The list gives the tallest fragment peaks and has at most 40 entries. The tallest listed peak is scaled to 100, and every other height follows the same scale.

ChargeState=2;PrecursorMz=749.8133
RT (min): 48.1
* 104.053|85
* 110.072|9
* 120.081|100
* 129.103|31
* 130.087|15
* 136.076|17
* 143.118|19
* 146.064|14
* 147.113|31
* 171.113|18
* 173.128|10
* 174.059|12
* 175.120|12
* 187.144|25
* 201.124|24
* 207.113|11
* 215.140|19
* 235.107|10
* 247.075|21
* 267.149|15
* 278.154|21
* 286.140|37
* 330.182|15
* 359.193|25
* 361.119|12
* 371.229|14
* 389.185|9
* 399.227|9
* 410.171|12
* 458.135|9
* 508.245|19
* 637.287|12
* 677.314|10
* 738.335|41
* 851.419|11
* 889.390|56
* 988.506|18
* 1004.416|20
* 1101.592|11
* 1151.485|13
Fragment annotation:
mz,ion
147.113,y1 +K
278.154,y2 +M
508.245,y4 +TE
637.287,y5 +E
738.335,y6 +T
851.419,y7 +I
174.059,b1 +[+42.0106]-M
129.103,y1-H2O
130.087,y1-NH3
389.185,y3-H2O
146.064,a1
361.119,int MDN
104.053,immonium M
Call: [+42.0106]-MMDNNITETEMK
Confidence in the match: 99%
Modifications: acetylation on the N-terminus
Chemical formula: C59H99N15O24S3
Monoisotopic mass: 1497.6150 Da
Precursor mass error: -1.9 ppm
Backbone bonds with an ion: 7 of 11
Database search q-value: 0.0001
Likely co-fragmented peptide: LSFFDPDSNEEAK, 2+, precursor 749.84. Ions: b2 201.124, y6 677.314, y8 889.390, y9 1004.416, y10 1151.485

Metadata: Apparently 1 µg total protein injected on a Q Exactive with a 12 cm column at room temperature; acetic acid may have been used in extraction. The peptides result from digestion with trypsin. Which fragmentation method? HCD.